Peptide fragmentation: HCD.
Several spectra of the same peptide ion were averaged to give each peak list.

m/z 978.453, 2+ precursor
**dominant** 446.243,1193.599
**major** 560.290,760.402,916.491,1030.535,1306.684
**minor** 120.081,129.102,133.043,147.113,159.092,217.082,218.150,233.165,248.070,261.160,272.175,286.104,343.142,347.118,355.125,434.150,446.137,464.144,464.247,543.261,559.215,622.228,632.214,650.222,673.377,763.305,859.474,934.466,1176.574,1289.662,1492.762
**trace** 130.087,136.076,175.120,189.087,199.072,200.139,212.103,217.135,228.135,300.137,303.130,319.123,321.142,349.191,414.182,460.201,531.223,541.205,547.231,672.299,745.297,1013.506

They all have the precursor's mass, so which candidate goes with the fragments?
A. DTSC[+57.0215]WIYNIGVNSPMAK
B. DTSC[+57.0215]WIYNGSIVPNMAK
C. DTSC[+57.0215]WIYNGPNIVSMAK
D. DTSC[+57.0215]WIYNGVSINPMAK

Answer D: DTSC[+57.0215]WIYNGVSINPMAK. b and y ions that find a matching peak: 13 for A, 14 for B, 13 for C and 17 for D.

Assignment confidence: 99%
Fragment matches: 129.102 -> y1-H2O; 130.087 -> y1-NH3; 133.043 -> imm C(cam); 136.076 -> imm Y; 147.113 -> y1; 159.092 -> imm W; 189.087 -> a2; 199.072 -> b2-H2O; 200.139 -> y2-H2O; 212.103 -> internal NP; 217.082 -> b2; 218.150 -> y2; 228.135 -> internal IN; 248.070 -> internal SC[+57.0215]; 286.104 -> b3-H2O; 300.137 -> internal PMA; 319.123 -> internal C[+57.0215]W-CO; 343.142 -> internal NPM; 347.118 -> internal C[+57.0215]W; 349.191 -> y3; 414.182 -> internal NPMA; 434.150 -> internal SC[+57.0215]W; 446.137 -> b4-H2O; 446.243 -> y4; 460.201 -> internal C[+57.0215]WI; 464.144 -> b4; 543.261 -> y5-NH3; 547.231 -> internal SC[+57.0215]WI; 560.290 -> y5; 622.228 -> a5; 632.214 -> b5-H2O; 650.222 -> b5; 673.377 -> y6; 745.297 -> b6-H2O; 760.402 -> y7; 763.305 -> b6; 859.474 -> y8; 916.491 -> y9; 1013.506 -> y10-NH3; 1030.535 -> y10; 1176.574 -> y11-NH3; 1193.599 -> y11; 1289.662 -> y12-NH3; 1306.684 -> y12; 1492.762 -> y13